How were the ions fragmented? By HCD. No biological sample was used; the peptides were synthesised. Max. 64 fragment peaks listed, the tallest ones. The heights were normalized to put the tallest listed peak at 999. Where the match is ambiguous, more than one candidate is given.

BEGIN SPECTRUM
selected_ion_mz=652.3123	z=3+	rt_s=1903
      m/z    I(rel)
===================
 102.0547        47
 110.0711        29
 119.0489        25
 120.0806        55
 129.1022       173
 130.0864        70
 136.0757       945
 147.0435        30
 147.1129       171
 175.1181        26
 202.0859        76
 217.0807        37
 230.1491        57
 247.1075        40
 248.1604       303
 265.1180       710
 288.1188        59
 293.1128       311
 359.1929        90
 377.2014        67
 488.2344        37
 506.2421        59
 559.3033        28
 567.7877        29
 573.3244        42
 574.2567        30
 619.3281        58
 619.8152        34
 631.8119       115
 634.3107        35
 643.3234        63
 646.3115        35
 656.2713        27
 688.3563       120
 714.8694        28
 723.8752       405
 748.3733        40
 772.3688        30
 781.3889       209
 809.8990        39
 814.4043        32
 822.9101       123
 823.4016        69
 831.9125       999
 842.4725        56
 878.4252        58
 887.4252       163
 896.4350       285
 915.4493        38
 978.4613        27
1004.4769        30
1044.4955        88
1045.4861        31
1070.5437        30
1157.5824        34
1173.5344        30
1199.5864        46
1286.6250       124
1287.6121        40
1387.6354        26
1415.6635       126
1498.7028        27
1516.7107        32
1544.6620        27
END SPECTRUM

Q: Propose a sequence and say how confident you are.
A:
1. YETDAIQRTEELEETK	near certain

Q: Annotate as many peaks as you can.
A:
147.1129,y(1)
248.1604,y(2)
377.2014,y(3)
506.2421,y(4)
619.3281,y(5)
748.3733,y(6)
978.4613,y(8)
567.7877,y(9)^2+
631.8119,y(10)^2+
688.3563,y(11)^2+
723.8752,y(12)^2+
781.3889,y(13)^2+
831.9125,y(14)^2+
896.4350,y(15)^2+
293.1128,b(2)
129.1022,y(1)-18
130.0864,y(1)-17
230.1491,y(2)-18
359.1929,y(3)-18
488.2344,y(4)-18
714.8694,y(12)-18^2+
822.9101,y(14)-18^2+
823.4016,y(14)-17^2+
887.4252,y(15)-18^2+
265.1180,a(2)
646.3115,precursor-18^3+
217.0807,internal-TD
288.1188,internal-TDA
102.0547,E immonium
136.0757,Y immonium

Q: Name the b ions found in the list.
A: b2.